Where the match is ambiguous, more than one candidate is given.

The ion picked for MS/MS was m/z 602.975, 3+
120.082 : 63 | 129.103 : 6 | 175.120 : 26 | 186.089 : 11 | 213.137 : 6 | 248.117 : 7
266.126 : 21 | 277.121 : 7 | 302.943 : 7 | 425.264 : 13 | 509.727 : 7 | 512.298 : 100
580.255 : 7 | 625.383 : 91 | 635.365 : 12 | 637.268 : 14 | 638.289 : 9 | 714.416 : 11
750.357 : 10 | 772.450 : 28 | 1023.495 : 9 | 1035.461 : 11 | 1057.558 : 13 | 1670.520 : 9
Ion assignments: y4 at 512.298 | y5 at 625.383 | immonium F at 120.082 | y6 at 772.450 | y1 at 175.120 | b3 at 266.126 | b7 at 637.268 | y3 at 425.264 | y9 at 1057.558 | b11 at 1035.461 | int(GQ) at 186.089 | b8 at 750.357 | b6 at 580.255 | b11-NH3^2 at 509.727 | b3-H2O at 248.117 | y3^2 at 213.137
Top candidate: GAHEGQGLGNNFLSHIR
How sure: 99%
Mods: none | Theoretical neutral mass: 1805.8921 Da | Protein's organism: Arabidopsis thaliana | Observed mass: 1805.903 Da | Residues the ladder does not order: G1-H3, E4-Q6, G9-N11, H15-I16

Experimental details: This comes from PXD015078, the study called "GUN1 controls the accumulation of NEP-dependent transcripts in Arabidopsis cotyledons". Sampled organism(s): Arabidopsis thaliana. Experimental condition: strain: Col-0; genotype: wild type; material: seedlings (cotyledons); treatment: lincomycin; time: 6 days after sowing; extract: soluble protein fraction. Enzyme: trypsin. The measurements were made on Q Exactive.